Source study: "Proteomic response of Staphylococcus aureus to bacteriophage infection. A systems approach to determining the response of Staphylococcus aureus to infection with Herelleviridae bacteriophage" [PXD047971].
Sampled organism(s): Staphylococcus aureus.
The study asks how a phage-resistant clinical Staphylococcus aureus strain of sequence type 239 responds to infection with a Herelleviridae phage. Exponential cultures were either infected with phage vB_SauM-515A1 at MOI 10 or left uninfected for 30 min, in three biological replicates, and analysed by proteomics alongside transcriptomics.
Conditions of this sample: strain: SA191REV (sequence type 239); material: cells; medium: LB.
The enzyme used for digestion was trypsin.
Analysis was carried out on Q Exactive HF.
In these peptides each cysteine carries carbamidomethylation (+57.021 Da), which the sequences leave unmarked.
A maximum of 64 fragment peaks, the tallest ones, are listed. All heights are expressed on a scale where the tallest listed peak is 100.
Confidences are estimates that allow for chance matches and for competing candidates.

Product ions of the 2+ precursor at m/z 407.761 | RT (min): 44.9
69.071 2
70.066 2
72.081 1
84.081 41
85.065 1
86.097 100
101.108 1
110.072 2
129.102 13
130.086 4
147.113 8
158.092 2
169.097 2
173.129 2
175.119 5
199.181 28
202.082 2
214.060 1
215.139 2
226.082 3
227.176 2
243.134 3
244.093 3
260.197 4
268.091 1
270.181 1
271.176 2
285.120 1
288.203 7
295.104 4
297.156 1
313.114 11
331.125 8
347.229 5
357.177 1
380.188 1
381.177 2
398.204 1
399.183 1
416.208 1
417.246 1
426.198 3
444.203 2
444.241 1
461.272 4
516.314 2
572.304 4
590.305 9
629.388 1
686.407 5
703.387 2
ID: KGLVEIR (prob. 99%)
Modified residues: none; Chemical formula: C36H67N11O10; Monoisotopic mass: 813.5072 Da; Share of listed intensity explained: 53%; Cleavages seen: 4 of 6; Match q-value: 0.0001; Protein's organism: Staphylococcus aureus; Neutral mass: 813.507 Da; Order not shown by the fragments: K1-L3
Fragment ions: 86.10 -> imm. L/I; 84.08 -> imm. K-NH3; 288.20 -> y2; 175.12 -> y1; 243.13 -> int. EI; 516.31 -> y4; 215.14 -> int. EI-CO; 158.09 -> y1-NH3; 271.18 -> y2-NH3; 169.10 -> b2-NH3; 72.08 -> imm. V; 270.18 -> int. GLV; 101.11 -> a1; 417.25 -> y3